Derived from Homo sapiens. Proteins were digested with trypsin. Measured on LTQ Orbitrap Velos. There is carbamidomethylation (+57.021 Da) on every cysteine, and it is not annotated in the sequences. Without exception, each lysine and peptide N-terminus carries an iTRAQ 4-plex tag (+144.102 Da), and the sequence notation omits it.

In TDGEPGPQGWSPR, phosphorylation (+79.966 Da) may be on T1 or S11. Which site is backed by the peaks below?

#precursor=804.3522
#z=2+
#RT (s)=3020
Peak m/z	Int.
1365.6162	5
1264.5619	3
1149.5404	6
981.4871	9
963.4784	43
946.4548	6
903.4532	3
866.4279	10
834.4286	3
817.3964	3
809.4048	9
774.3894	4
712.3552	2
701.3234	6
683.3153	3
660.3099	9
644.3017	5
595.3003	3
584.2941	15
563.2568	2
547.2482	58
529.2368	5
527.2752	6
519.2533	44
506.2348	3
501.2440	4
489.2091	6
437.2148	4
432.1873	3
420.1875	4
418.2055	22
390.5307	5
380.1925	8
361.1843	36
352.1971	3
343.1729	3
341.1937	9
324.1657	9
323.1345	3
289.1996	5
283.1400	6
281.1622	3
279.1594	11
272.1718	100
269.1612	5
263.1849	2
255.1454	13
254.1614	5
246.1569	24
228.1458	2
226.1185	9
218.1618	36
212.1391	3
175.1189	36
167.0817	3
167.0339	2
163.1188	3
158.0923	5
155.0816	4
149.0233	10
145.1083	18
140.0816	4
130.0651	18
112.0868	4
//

S11 bears the modification, and the peptide is TDGEPGPQGWS(+79.97)PR. Putting the modification on S11 matches b1 at 246.1569, b2 at 361.1843 and b3 at 418.2055; putting it on T1 does not.

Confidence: 0.99
Annotation: 175.1189 [y1], 272.1718 [y2], 246.1569 [b1], 361.1843 [b2], 418.2055 [b3], 547.2482 [b4], 644.3017 [b5], 701.3234 [b6], 158.0923 [y1-NH3], 254.1614 [y2-H2O], 255.1454 [y2-NH3], 341.1937 [y3-H3PO4], 527.2752 [y4-H3PO4], 584.2941 [y5-H3PO4], 712.3552 [y6-H3PO4], 809.4048 [y7-H3PO4], 866.4279 [y8-H3PO4], 963.4784 [y9-H3PO4], 1149.5404 [y11-H3PO4], 1264.5619 [y12-H3PO4], 343.1729 [b2-H2O], 529.2368 [b4-H2O], 683.3153 [b6-H2O], 218.1618 [a1], 519.2533 [a4], 155.0816 [internal-PG], 226.1185 [internal-PQ], 283.1400 [internal-GPQ], 380.1925 [internal-PGPQ], 437.2148 [internal-PGPQG], 112.0868 [immonium R-NH3], 145.1083 [cleaved tag]